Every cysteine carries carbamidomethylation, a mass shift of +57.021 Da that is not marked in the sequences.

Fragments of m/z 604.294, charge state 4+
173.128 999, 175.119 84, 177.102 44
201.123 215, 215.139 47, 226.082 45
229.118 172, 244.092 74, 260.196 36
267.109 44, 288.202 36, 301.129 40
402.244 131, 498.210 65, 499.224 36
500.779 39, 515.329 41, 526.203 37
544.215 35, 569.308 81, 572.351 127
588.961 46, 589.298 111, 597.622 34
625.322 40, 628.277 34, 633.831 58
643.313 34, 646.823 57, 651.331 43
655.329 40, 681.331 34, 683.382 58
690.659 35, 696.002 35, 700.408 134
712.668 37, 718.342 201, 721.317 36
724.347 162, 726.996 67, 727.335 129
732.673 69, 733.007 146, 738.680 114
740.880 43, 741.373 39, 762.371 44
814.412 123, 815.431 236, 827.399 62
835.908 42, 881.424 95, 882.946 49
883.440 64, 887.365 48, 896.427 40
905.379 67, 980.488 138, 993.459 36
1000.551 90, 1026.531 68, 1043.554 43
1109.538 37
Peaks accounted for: y1 +R = 175.119, y2 +I = 288.202, y3 +N = 402.244, y4 +I = 515.329, y5 +G = 572.351, y6 +Q = 700.408, y7 +D = 815.431, y9 +GK = 1000.551, y9++ = 500.779, y10++ +H = 569.308, y11++ +E = 633.831, y13++ +VD = 740.880, y14++ +F = 814.412, y15++ +H = 882.946, y15+++ = 588.961, y16+++ +Y = 643.313, y17+++ +N = 681.331, y18+++ +E = 724.347, y6-NH3 = 683.382, y11-NH3++ = 625.322, internal ENYH = 544.215
Best candidate: [Carbamyl]-SLENYHFVDEHGKDQGINIR (prob. 99%)
Mods: carbamylation on the N-terminus; Monoisotopic mass: 2413.1411 Da; Cleavages seen: 16 of 19; Precursor neutral mass: 2413.147 Da; Residues whose order the peaks leave open: S1-L2, V8-D9, G12-K13

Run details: Biological source: Homo sapiens. Sample conditions: strain: LoVo. The protease used was trypsin. Fragmentation technique: HCD.